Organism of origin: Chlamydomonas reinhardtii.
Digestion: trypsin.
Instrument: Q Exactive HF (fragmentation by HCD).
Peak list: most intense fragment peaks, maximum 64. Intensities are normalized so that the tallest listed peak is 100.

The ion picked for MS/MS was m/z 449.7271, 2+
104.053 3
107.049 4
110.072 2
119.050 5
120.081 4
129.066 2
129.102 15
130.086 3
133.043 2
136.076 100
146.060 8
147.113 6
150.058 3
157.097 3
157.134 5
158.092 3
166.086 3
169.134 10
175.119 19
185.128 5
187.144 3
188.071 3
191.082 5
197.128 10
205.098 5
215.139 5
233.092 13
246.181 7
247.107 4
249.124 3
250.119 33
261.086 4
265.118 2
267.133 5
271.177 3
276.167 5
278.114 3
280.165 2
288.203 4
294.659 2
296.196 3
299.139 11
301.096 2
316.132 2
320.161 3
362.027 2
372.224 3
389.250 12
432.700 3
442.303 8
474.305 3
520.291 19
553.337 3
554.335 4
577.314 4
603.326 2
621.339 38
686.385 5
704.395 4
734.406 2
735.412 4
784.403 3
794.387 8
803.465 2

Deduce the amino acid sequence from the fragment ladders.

The neutral mass calculated from the precursor m/z 449.7271 and charge 2+ is 897.440 Da.

Take water plus a proton (19.018) as the start and read the y series from the C-terminus:
y1 175.119: +156.101 = R
y2 288.203: +113.084 = L/I
y3 389.250: +101.047 = T
y4 520.291: +131.041 = M
y5 621.339: +101.048 = T
y6 784.403: +163.064 = Y
Interval from the last y ion to the full peptide (MH+): 114.04 = N

matched_peptide = NYTMTIR; calculated_mass = 897.438 Da. Note that the steps do not separate L from I.

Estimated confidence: almost certain
Fragment assignments:
175.119  y1+
288.203  y2+
389.250  y3+
520.291  y4+
621.339  y5+
784.403  y6+
278.114  b2+
158.092  y1-NH3+
271.177  y2-NH3+
372.224  y3-NH3+
603.326  y5-H2O+
261.086  b2-NH3+
250.119  a2+
187.144  int. TI-CO
197.128  int. TI-H2O
215.139  int. TI
247.107  int. YT-H2O
265.118  int. YT
104.053  imm. M
136.076  imm. Y